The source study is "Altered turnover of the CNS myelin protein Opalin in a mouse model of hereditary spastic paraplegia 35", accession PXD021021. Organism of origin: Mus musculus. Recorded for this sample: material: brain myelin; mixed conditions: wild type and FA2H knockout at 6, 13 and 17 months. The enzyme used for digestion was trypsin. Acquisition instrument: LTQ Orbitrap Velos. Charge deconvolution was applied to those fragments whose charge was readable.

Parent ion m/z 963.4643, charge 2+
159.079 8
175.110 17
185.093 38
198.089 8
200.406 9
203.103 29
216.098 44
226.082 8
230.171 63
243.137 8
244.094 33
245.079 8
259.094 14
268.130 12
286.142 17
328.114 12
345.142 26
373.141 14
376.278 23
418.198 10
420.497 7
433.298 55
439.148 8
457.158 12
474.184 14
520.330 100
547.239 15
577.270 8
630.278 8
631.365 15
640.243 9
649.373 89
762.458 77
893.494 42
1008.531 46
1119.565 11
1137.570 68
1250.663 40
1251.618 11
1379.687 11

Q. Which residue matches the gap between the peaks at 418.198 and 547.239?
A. Spacing 129.041 -> glutamate (E), residue mass 129.043.

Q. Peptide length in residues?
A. 15 residues in total.

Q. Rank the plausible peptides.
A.
1. TTTNEELEDMLESGK(+229.16) [99%]

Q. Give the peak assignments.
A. 175.110 a2; 185.093 b2-H2O; 198.089 internal-TN-H2O; 203.103 b2; 216.098 internal-TN; 226.082 internal-NE-H2O; 230.171 cleaved tag; 243.137 internal-EL; 244.094 internal-NE; 245.079 internal-ED; 259.094 internal-EE; 286.142 b3-H2O; 345.142 internal-TNE; 376.278 y1; 418.198 b4; 433.298 y2; 474.184 internal-TNEE; 520.330 y3; 547.239 b5; 631.365 y4-H2O; 649.373 y4; 762.458 y5; 893.494 y6; 1008.531 y7; 1119.565 y8-H2O; 1137.570 y8; 1250.663 y9; 1379.687 y10

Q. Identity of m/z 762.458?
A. That's y5 at m/z 762.458, in other words the last 5 residues (LESGK), charge 1+.